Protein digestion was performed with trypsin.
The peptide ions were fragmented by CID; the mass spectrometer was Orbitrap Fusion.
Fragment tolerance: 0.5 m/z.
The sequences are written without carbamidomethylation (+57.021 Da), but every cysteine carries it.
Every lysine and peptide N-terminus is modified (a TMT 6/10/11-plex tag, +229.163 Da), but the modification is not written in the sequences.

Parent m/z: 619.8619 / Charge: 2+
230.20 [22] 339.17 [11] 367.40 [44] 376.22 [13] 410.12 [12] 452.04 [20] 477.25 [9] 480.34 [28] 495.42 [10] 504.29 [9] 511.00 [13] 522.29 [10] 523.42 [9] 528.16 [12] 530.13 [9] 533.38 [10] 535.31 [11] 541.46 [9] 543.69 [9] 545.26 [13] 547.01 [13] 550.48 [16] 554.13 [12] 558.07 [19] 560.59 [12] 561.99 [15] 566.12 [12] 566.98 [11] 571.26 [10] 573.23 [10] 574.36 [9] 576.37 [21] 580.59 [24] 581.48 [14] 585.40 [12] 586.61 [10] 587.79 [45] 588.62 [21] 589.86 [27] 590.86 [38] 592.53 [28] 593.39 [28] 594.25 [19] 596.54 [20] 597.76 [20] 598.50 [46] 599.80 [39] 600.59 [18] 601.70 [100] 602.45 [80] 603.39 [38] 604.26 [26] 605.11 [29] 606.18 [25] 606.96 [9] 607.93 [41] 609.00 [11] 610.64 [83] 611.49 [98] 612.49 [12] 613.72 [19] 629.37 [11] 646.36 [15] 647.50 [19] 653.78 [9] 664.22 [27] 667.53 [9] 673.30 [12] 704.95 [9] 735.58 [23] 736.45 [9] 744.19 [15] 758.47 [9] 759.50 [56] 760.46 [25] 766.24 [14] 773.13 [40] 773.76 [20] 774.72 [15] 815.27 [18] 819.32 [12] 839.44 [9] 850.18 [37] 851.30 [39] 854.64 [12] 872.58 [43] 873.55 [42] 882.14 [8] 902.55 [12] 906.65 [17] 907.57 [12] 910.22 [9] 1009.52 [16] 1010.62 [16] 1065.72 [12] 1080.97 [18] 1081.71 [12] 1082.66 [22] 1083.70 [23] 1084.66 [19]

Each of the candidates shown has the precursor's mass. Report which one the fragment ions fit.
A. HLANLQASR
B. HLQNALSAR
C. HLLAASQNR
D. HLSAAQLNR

Option C. In terms of matched b and y ions, the counts are 6 for A, 6 for B, 9 for C and 7 for D.

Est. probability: 0.90
Fragment matches:
367.40 → b1
480.34 → b2
504.29 → y4
610.64 → precursor-H2O++
629.37 → y6-NH3
646.36 → y6
735.58 → b5
736.45 → b5 13C
759.50 → y7
760.46 → y7 13C
872.58 → y8